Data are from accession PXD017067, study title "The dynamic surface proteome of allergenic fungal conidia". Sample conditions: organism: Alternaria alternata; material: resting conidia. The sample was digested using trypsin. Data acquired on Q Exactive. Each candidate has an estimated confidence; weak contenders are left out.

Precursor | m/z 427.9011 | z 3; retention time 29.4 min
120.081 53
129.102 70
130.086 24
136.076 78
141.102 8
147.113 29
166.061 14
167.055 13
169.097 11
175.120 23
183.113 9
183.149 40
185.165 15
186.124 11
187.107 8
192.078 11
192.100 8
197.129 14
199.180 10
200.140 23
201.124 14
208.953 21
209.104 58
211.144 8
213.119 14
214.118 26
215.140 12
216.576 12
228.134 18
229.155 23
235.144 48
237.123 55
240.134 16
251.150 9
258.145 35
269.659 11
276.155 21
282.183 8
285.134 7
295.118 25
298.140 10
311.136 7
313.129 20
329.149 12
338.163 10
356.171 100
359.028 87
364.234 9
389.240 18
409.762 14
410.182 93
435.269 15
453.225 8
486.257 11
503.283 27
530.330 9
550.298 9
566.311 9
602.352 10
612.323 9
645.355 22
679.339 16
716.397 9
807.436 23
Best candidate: AHFPINVNLEK (0.75) or AHFPINVNIEK (0.25)
The I/L forms fit the peaks equally well.
Precursor neutral mass: 1280.681 Da
Annotation (first sequence):
120.081: F immonium
129.102: y1-H2O
130.086: y1-NH3
147.113: y1
209.104: b2
258.145: y2-H2O
276.155: y2
338.163: b3-H2O
356.171: b3
389.240: y3
453.225: b4
486.257: y4-NH3
503.283: y4
566.311: b5
602.352: y5
716.397: y6